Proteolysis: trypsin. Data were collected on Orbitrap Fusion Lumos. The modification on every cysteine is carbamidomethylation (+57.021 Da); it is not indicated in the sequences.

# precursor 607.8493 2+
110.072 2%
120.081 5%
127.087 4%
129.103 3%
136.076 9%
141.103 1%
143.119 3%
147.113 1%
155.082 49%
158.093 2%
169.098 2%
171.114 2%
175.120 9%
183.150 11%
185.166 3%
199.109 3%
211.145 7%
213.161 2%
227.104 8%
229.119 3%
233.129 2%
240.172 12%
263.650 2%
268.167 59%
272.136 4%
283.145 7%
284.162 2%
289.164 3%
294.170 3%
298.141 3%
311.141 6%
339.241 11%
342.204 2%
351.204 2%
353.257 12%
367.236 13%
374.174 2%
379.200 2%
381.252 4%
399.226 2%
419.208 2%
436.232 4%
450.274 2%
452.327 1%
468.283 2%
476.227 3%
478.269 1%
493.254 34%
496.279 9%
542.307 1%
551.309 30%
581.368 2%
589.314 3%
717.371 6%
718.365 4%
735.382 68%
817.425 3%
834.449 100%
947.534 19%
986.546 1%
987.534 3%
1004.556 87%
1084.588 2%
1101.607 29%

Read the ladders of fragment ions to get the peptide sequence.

The precursor ion at m/z 607.8493 carries charge 2+, so its neutral mass is 1213.684 Da.

y ladder, read from the C-terminal end, beginning with water plus a proton (19.018):
y1 175.120: +156.102 = R
y2 289.164: +114.044 = N
y3 436.232: +147.068 = F
y4 493.254: +57.022 = G
y6 735.382: +242.128 = possibly E + L/I, or K + N
y7 834.449: +99.067 = V
y8 947.534: +113.085 = L/I
y9 1004.556: +57.022 = G
y10 1101.607: +97.051 = P
Intact peptide (MH+) less the final y ion: 113.08 = L/I

b ladder (N-terminus first), start = proton (1.007):
b2 211.145: +210.138 = possibly L/I + P
b3 268.167: +57.022 = G
b4 381.252: +113.085 = L/I

Reading, N- to C-terminus: LPGLV<gap 242.128>GFNR (unresolved stretches are given as masses). L is written for L/I.

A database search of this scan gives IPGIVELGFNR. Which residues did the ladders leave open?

242.128: EL, 242.127 by calculation
Whole peptide: calculated 1213.682 Da, measured 1213.684.

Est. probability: 0.99
Ion assignments:
mz,ion
834.449,y(7)
1004.556,y(9)
735.382,y(6)
268.167,b(3)
155.082,internal PG
493.254,y(4)
551.309,y(10)²⁺
1101.607,y(10)
947.534,y(8)
367.236,internal PGIV
240.172,a(3)
353.257,a(4)
183.150,a(2)
496.279,internal PGIVE
175.120,y(1)
211.145,b(2)
717.371,y(6)-H2O
120.081,F immonium
381.252,b(4)
272.136,y(2)-NH3
436.232,y(3)
127.087,internal PG-CO
817.425,y(7)-NH3
589.314,y(5)-NH3
143.119,internal GI-CO
987.534,y(9)-NH3
476.227,y(4)-NH3
185.166,internal IV-CO
229.119,internal VE
289.164,y(2)
399.226,internal GIVE
171.114,internal GI
342.204,internal IVE
213.161,internal IV
1084.588,y(10)-NH3
419.208,y(3)-NH3
158.093,y(1)-NH3
542.307,y(10)-H2O²⁺
986.546,y(9)-H2O